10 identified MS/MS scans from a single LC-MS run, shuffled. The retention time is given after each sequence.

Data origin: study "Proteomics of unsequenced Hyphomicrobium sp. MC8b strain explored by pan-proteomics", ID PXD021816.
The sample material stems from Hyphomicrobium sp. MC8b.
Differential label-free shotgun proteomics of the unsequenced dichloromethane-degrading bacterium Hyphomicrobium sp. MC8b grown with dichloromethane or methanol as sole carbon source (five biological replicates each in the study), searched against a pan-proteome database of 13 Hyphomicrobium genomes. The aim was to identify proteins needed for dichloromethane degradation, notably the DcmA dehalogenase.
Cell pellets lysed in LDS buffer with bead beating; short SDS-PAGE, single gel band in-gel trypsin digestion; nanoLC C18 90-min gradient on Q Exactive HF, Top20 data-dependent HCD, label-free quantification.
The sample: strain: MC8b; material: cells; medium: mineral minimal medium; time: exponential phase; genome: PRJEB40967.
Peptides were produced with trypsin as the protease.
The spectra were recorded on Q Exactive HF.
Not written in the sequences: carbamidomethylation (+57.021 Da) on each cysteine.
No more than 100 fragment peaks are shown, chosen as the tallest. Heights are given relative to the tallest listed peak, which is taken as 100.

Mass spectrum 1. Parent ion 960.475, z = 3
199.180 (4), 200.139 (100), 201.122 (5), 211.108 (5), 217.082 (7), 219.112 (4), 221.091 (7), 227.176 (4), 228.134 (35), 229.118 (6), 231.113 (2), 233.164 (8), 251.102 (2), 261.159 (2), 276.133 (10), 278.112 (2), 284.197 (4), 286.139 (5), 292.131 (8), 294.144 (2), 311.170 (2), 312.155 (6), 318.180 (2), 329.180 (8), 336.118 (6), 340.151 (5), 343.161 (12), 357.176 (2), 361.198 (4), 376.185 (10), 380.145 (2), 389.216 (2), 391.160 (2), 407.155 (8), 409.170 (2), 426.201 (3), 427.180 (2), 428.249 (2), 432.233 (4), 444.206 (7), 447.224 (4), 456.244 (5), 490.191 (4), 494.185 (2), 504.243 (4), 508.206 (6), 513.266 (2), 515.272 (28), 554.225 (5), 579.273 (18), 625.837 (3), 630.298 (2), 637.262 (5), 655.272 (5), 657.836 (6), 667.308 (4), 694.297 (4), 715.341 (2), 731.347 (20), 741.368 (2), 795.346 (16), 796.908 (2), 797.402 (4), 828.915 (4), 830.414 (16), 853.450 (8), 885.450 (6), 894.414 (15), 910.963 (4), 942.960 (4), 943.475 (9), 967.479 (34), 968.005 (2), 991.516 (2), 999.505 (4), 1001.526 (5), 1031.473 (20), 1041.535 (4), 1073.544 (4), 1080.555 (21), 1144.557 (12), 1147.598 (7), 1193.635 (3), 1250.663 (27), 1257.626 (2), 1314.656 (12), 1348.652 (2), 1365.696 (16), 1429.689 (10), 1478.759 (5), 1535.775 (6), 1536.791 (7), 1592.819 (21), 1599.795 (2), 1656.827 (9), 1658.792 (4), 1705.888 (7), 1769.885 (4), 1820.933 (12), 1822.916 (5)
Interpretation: NITDYGAFIDLGGIDGLLHVTDM[+15.9949]AWR - confident, 99%
Fragment matches: 199.180 is int LL-28, 200.139 is a(2), 201.122 is int VT, 211.108 is b(2)-17, 217.082 is int TD, 219.112 is int AF, 221.091 is int YG, 227.176 is int LL, 228.134 is b(2), 229.118 is int ID, 233.164 is int FI-28, 261.159 is int FI, 276.133 is int GAF, 284.197 is int GLL, 286.139 is int DLG, 292.131 is int YGA, 311.170 is b(3)-18, 312.155 is b(3)-17, 329.180 is b(3), 336.118 is int DYG, 343.161 is int DLGG, 361.198 is y(2), 376.185 is int FID, 380.145 is int TDY, 389.216 is int GAFI, 407.155 is int DYGA, 426.201 is b(4)-18, 427.180 is b(4)-17, 432.233 is y(3), 444.206 is b(4), 447.224 is int AFID, 515.272 is y(4)-64, 579.273 is y(4), 625.837 is y(11)-64(2+), 630.298 is y(5)-64, 657.836 is y(11)(2+), 694.297 is y(5), 715.341 is y(12)(2+), 731.347 is y(6)-64, 795.346 is y(6), 796.908 is y(15)-64(2+), 797.402 is y(15)-64(2+) 13C, 828.915 is y(15)(2+), 830.414 is y(7)-64, 853.450 is y(16)-64(2+), 885.450 is y(16)(2+), 894.414 is y(7), 910.963 is y(17)-64(2+), 942.960 is y(17)(2+), 967.479 is y(8)-64, 999.505 is y(18)(2+), 1031.473 is y(8), 1080.555 is y(9)-64, 1144.557 is y(9), 1193.635 is y(10)-64, 1250.663 is y(11)-64, 1257.626 is y(10), 1314.656 is y(11), 1365.696 is y(12)-64, 1429.689 is y(12), 1592.819 is y(15)-64, 1599.795 is y(14), 1656.827 is y(15), 1769.885 is y(16), 1820.933 is y(17)-64
RT: 88.7 min

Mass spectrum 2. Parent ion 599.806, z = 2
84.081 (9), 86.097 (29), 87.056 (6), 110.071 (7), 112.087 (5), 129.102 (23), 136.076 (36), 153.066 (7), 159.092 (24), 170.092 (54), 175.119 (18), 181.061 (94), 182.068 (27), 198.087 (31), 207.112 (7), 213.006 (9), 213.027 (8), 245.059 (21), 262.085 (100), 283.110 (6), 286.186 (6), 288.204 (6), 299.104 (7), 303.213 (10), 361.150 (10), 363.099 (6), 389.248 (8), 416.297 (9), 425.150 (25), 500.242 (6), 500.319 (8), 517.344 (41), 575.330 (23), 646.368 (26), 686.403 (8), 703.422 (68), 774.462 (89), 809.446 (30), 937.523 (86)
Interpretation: NM[+15.9949]YAWTIRK - confident, 99%
Fragment matches: 84.081 is Imm-K-17, 86.097 is Imm-L/I, 87.056 is a(1), 112.087 is Imm-R-17, 129.102 is y(1)-18, 136.076 is Imm-Y, 159.092 is Imm-W, 198.087 is b(2)-64, 245.059 is b(2)-17, 262.085 is b(2), 286.186 is y(2)-17, 303.213 is y(2), 361.150 is b(3)-64, 416.297 is y(3), 425.150 is b(3), 500.319 is y(4)-17, 517.344 is y(4), 686.403 is y(5)-17, 703.422 is y(5), 774.462 is y(6), 937.523 is y(7)
RT: 31.7 min

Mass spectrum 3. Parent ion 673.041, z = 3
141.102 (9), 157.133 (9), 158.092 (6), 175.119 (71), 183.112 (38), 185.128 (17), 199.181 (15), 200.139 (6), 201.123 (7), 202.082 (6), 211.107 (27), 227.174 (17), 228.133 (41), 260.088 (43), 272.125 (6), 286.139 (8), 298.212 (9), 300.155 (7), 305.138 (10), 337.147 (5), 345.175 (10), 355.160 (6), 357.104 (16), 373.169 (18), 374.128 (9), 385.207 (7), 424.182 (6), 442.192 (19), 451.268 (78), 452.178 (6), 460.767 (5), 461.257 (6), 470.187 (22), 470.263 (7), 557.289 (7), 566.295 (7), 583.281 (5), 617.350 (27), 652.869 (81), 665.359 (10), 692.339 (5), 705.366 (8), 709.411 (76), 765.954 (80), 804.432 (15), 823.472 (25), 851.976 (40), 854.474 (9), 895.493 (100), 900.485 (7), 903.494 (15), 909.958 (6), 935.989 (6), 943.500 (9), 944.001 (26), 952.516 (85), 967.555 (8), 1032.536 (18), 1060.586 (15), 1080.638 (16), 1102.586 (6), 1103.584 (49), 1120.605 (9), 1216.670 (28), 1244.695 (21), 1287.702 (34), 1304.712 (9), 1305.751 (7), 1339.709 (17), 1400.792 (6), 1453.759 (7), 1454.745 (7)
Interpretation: INSGDLIAIAEVVRDLYR - confident, 99%
Fragment matches: 157.133 is int IA-28, 158.092 is y(1)-17, 175.119 is y(1), 185.128 is int IA, 199.181 is int LI-28, 200.139 is a(2), 202.082 is int NS, 211.107 is b(2)-17, 227.174 is int LI, 228.133 is b(2), 260.088 is int SGD, 286.139 is int GDL, 298.212 is int LIA, 300.155 is int AEV, 355.160 is b(4)-17, 373.169 is int SGDL, 374.128 is int NSGD, 385.207 is int AIAE, 451.268 is y(3), 460.767 is y(7)(2+), 470.187 is b(5)-17, 566.295 is y(4), 617.350 is y(10)(2+), 652.869 is y(11)(2+), 705.366 is y(5)-17, 709.411 is y(12)(2+), 765.954 is y(13)(2+), 804.432 is y(6)-17, 823.472 is y(14)(2+), 851.976 is y(15)(2+), 895.493 is y(16)(2+), 903.494 is y(7)-17, 943.500 is y(17)-18(2+), 944.001 is y(17)-17(2+), 952.516 is y(17)(2+), 1032.536 is y(8)-17, 1103.584 is y(9)-17, 1120.605 is y(9), 1216.670 is y(10)-17, 1287.702 is y(11)-17, 1400.792 is y(12)-17
RT: 87.0 min

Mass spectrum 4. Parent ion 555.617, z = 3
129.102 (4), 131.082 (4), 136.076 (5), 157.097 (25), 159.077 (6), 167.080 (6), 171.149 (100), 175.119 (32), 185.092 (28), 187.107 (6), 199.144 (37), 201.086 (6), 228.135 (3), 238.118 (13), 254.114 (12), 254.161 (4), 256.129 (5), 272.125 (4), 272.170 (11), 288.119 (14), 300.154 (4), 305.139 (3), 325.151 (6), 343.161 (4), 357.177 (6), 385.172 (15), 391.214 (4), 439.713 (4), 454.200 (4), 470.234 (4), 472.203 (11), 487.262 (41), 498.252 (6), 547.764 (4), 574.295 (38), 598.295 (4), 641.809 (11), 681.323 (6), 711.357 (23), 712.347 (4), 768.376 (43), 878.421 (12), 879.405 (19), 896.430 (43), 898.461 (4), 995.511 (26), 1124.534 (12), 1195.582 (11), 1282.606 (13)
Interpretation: VVSPSAEVQGHSPSQR - confident, 99%
Fragment matches: 131.082 is int SA-28, 157.097 is int SP-28, 159.077 is int SA, 167.080 is int SP-18, 171.149 is a(2), 175.119 is y(1), 185.092 is int SP, 187.107 is int VS, 199.144 is b(2), 201.086 is int AE, 228.135 is int VQ, 238.118 is int PSA-18, 254.114 is int SPS-18, 256.129 is int PSA, 272.125 is int SPS, 288.119 is int SAE, 300.154 is int AEV, 343.161 is int SPSA, 357.177 is int EVQ, 385.172 is int PSAE, 439.713 is y(8)-18(2+), 470.234 is y(4)-17, 487.262 is y(4), 498.252 is y(9)(2+), 574.295 is y(5), 598.295 is y(11)(2+), 641.809 is y(12)(2+), 681.323 is y(13)-18(2+), 711.357 is y(6), 768.376 is y(7), 878.421 is y(8)-18, 879.405 is y(8)-17, 896.430 is y(8), 995.511 is y(9), 1124.534 is y(10), 1195.582 is y(11), 1282.606 is y(12)
RT: 20.9 min

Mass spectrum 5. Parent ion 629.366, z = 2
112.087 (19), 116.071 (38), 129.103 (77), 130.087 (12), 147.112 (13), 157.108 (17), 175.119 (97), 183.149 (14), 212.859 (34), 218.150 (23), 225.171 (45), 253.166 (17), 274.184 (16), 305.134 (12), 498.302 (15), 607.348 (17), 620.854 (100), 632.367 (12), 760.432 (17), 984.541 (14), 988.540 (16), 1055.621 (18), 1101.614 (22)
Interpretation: RLVEQVTGTVR - confident, 99%
Fragment matches: 112.087 is Imm-R-17, 157.108 is y(1)-18, 175.119 is y(1), 253.166 is b(2)-17, 274.184 is y(2), 498.302 is b(4), 620.854 is parent-17(2+), 632.367 is y(6), 760.432 is y(7), 984.541 is b(9), 988.540 is y(9), 1101.614 is y(10)
RT: 26.8 min

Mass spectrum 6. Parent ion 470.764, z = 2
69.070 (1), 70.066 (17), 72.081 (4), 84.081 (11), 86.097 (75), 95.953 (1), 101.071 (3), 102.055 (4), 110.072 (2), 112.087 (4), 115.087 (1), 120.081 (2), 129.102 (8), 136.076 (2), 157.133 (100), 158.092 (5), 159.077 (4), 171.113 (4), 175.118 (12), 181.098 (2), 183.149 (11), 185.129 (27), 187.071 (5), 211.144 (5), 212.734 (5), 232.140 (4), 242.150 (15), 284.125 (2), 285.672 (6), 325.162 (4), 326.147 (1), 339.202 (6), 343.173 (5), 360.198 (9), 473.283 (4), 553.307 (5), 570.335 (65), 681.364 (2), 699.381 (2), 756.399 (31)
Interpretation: AIGEPIQGR - confident, 99%
Fragment matches: 70.066 is Imm-P, 86.097 is Imm-L/I, 101.071 is Imm-Q, 102.055 is Imm-E, 112.087 is Imm-R-17, 157.133 is a(2), 158.092 is y(1)-17, 159.077 is int GE-28, 171.113 is int IG, 175.118 is y(1), 183.149 is int PI-28, 185.129 is b(2), 187.071 is int GE, 211.144 is int PI, 232.140 is y(2), 242.150 is b(3), 284.125 is int GEP, 285.672 is y(5)(2+), 339.202 is int PIQ, 343.173 is y(3)-17, 360.198 is y(3), 473.283 is y(4), 553.307 is y(5)-17, 570.335 is y(5), 681.364 is y(6)-18, 699.381 is y(6), 756.399 is y(7)
RT: 24.6 min

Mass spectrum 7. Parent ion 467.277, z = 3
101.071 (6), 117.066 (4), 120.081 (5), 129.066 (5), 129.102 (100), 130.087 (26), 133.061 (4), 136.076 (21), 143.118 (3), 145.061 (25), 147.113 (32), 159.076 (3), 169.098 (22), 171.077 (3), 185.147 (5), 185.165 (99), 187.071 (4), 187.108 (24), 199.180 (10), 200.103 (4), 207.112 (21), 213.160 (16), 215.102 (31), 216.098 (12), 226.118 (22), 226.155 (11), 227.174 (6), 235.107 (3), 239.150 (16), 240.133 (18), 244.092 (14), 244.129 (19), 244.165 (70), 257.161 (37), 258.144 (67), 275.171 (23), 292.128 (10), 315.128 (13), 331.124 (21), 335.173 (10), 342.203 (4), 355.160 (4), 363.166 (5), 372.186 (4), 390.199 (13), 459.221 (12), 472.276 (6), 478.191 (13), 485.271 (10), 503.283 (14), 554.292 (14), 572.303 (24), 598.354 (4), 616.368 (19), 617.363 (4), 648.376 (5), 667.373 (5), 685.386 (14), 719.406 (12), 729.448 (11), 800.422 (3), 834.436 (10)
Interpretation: VLSGADKIILDQK - confident, 99%
Fragment matches: 101.071 is Imm-Q, 129.102 is y(1)-18, 130.087 is y(1)-17, 147.113 is y(1), 185.165 is a(2), 213.160 is b(2), 216.098 is int SGA, 244.092 is int GAD, 257.161 is y(2)-18, 258.144 is y(2)-17, 275.171 is y(2), 331.124 is int SGAD, 342.203 is int ILD, 372.186 is y(3)-18, 390.199 is y(3), 485.271 is y(4)-18, 503.283 is y(4), 598.354 is y(5)-18, 616.368 is y(5), 729.448 is y(6)
RT: 43.9 min

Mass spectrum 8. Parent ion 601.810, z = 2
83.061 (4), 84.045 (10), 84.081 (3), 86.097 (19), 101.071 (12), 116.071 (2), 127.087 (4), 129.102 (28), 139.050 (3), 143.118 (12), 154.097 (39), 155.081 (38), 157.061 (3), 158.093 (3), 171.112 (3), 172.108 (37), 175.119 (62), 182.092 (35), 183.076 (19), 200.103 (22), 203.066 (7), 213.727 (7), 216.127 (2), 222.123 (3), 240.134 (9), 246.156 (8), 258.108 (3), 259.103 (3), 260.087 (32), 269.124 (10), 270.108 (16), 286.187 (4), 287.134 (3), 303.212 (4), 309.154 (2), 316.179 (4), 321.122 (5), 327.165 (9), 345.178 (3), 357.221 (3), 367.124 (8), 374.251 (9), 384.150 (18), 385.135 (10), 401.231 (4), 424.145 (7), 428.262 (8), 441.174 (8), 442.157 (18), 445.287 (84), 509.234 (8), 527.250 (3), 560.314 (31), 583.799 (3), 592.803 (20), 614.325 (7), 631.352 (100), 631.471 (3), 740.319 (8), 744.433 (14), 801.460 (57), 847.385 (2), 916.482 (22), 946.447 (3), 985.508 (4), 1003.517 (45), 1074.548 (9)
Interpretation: QASDGIADAAKR - confident, 99%
Fragment matches: 84.045 is Imm-Q-17, 84.081 is Imm-K-17, 86.097 is Imm-L/I, 101.071 is a(1), 143.118 is int GI-28, 158.093 is y(1)-17, 171.112 is int GI, 172.108 is a(2), 175.119 is y(1), 182.092 is b(2)-18, 183.076 is b(2)-17, 200.103 is b(2), 203.066 is int SD, 258.108 is int ADA, 260.087 is int SDG, 269.124 is b(3)-18, 270.108 is b(3)-17, 286.187 is y(2)-17, 287.134 is b(3), 303.212 is y(2), 316.179 is y(6)(2+), 357.221 is y(3)-17, 374.251 is y(3), 384.150 is b(4)-18, 385.135 is b(4)-17, 401.231 is y(8)(2+), 428.262 is y(4)-17, 441.174 is b(5)-18, 442.157 is b(5)-17, 445.287 is y(4), 560.314 is y(5), 592.803 is parent-18(2+), 614.325 is y(6)-17, 631.352 is y(6), 740.319 is b(8)-18, 744.433 is y(7), 801.460 is y(8), 916.482 is y(9), 985.508 is y(10)-18, 1003.517 is y(10), 1074.548 is y(11)
RT: 13.7 min

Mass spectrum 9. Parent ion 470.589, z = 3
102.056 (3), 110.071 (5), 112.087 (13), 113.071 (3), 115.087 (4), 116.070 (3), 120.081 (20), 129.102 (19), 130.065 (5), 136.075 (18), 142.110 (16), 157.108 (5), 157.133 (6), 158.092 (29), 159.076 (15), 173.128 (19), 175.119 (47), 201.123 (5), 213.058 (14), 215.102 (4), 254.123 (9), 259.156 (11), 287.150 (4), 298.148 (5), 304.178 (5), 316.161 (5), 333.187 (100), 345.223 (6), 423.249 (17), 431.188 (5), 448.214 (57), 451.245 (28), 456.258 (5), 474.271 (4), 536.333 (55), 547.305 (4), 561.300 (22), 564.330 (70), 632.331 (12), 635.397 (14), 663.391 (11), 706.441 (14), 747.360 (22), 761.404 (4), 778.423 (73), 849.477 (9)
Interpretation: RFFLVDALDGTR - confident, 99%
Fragment matches: 112.087 is Imm-R-17, 120.081 is Imm-F, 157.108 is y(1)-18, 158.092 is y(1)-17, 159.076 is int GT, 175.119 is y(1), 215.102 is int VD, 287.150 is b(2)-17, 304.178 is b(2), 316.161 is y(3)-17, 333.187 is y(3), 423.249 is a(3), 431.188 is y(4)-17, 448.214 is y(4), 451.245 is b(3), 536.333 is a(4), 547.305 is b(4)-17, 561.300 is y(5), 564.330 is b(4), 632.331 is y(6), 635.397 is a(5), 663.391 is b(5), 747.360 is y(7), 761.404 is b(6)-17, 778.423 is b(6)
RT: 75.0 min

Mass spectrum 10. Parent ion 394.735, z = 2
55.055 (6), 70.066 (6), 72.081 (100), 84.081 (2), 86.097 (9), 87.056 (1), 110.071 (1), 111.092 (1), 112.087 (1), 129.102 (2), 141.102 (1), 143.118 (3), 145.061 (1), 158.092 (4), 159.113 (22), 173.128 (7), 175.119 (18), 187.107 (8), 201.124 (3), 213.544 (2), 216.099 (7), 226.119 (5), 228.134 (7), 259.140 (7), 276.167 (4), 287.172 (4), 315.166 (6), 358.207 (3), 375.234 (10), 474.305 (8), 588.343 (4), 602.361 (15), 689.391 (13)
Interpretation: VSGAVVTR - confident, 99%
Fragment matches: 72.081 is Imm-V, 112.087 is Imm-R-17, 145.061 is int SG, 158.092 is y(1)-17, 159.113 is a(2), 173.128 is int VT-28, 175.119 is y(1), 187.107 is b(2), 201.124 is int VT, 216.099 is int SGA, 226.119 is b(3)-18, 228.134 is int GAV, 259.140 is y(2)-17, 276.167 is y(2), 287.172 is a(4), 315.166 is b(4), 358.207 is y(3)-17, 375.234 is y(3), 474.305 is y(4), 602.361 is y(6), 689.391 is y(7)
RT: 13.5 min